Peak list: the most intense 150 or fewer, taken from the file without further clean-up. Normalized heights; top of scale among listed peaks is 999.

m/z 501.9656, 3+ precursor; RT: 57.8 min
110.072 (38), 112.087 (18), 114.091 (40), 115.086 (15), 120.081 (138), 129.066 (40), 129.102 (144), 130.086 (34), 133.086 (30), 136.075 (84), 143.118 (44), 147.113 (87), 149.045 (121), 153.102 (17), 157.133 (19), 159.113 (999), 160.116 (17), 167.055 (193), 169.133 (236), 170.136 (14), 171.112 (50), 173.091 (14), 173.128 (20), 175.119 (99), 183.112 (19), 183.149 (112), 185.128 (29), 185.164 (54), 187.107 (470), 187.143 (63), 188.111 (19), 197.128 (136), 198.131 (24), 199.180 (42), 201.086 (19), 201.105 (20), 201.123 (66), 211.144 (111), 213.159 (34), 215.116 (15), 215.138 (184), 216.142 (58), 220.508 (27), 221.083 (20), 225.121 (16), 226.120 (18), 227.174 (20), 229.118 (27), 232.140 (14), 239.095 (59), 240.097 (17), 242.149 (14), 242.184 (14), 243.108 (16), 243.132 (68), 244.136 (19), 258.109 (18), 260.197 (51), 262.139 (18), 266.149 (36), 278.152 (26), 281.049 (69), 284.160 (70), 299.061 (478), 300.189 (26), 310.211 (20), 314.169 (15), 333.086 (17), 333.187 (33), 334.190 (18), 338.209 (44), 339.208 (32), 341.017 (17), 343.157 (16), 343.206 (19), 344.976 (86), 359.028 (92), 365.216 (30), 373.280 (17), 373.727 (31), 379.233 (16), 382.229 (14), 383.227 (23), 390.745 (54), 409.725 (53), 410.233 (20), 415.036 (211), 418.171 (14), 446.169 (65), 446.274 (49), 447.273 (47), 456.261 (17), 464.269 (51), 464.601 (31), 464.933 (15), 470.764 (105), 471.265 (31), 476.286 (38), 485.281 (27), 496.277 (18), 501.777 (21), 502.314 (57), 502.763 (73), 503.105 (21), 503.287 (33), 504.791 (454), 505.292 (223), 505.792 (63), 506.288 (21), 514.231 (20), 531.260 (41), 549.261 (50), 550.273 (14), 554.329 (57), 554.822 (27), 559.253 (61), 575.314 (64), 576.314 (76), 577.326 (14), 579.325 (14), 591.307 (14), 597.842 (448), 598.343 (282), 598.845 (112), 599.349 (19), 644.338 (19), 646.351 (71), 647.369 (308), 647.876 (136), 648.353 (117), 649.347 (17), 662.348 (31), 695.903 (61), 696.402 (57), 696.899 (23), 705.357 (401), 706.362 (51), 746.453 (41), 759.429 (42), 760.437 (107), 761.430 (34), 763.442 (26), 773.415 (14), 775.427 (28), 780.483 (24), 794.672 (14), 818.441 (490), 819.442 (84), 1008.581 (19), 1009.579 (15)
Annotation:
y1 175.119
y3 343.206
y7 780.483
y7(2+) 390.745
y8(2+) 456.261
y9 1008.581
y9(2+) 504.791
y10(2+) 554.329
y11(2+) 597.842
y12(2+) 647.369
y13(2+) 695.903
y13(3+) 464.269
b2 211.144
b3 310.211
y7-17(2+) 382.229
y9-17(2+) 496.277
b4-18 379.233
a2 183.149
int PVS-18 266.149
int PVS 284.160
int PVSV 383.227
immonium R-17 112.087
y13(3+) M+1 464.601
y13(3+) M+2 464.933
y9(2+) M+1 505.292
y9(2+) M+2 505.792
y11(2+) M+1 598.343
y11(2+) M+2 598.845
y11(2+) M+3 599.349
y12(2+) M+1 647.876
y13(2+) M+1 696.402
y13(2+) M+2 696.899
y9 M+1 1009.579
Assignment: LPVSVPMPIARPAR
Probability: 0.99
Elemental formula: C68H118N20O16S | Precursor error: -0.4 ppm | Matched intensity: 27% | Bonds covered: 9 of 13 | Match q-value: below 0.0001 | Protein's organism: Homo sapiens | Observed mass: 1502.875 Da
Further peaks fit a co-eluting peptide: EILAELTGR (2+, m/z 501.28): y2 232.140, b2 243.132, y3 333.187, y4 446.274, y5 575.314, y6 646.351, y7 759.429

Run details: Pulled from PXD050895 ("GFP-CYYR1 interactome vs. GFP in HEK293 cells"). Sample species: Homo sapiens. Conditions of this sample: strain: HEK293; material: cell lysate; extract: GFP-Trap affinity pull-down. Digest: trypsin. Instrument: Q Exactive HF-X; fragmentation: HCD.